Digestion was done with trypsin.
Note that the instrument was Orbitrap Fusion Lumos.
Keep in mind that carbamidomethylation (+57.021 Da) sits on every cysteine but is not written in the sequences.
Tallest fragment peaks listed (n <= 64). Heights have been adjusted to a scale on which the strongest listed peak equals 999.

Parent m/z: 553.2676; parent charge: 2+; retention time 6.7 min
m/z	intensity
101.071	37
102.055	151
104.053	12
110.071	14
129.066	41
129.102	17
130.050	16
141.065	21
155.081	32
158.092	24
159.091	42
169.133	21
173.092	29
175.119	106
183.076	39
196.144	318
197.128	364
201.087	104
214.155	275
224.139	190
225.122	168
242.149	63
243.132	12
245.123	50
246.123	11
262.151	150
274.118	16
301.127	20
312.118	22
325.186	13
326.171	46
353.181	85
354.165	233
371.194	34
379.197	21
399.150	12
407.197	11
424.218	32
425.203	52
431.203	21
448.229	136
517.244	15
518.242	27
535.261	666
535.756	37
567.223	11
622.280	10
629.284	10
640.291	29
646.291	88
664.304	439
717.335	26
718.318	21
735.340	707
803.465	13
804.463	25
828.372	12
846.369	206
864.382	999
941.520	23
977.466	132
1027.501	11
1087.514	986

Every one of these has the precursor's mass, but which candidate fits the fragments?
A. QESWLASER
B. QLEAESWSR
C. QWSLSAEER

QLEAESWSR, labeled B.

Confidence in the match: confident
Peaks accounted for:
| m/z | ion |
|---|---|
| 101.07 | a1 |
| 102.06 | E immonium |
| 158.09 | y1-NH3 |
| 159.09 | W immonium |
| 173.09 | internal-EA-CO |
| 175.12 | y1 |
| 183.08 | internal-EA-H2O |
| 201.09 | internal-EA |
| 214.16 | a2 |
| 224.14 | b2-H2O |
| 225.12 | b2-NH3 |
| 242.15 | b2 |
| 243.13 | internal-LE |
| 245.12 | y2-NH3 |
| 246.12 | internal-SW-CO |
| 262.15 | y2 |
| 274.12 | internal-SW |
| 353.18 | b3-H2O |
| 354.17 | b3-NH3 |
| 371.19 | b3 |
| 424.22 | b4-H2O |
| 425.20 | b4-NH3 |
| 431.20 | y3-NH3 |
| 448.23 | y3 |
| 535.26 | y4 |
| 640.29 | b6-H2O |
| 646.29 | y5-H2O |
| 664.30 | y5 |
| 717.34 | y6-H2O |
| 718.32 | y6-NH3 |
| 735.34 | y6 |
| 846.37 | y7-H2O |
| 864.38 | y7 |
| 977.47 | y8 |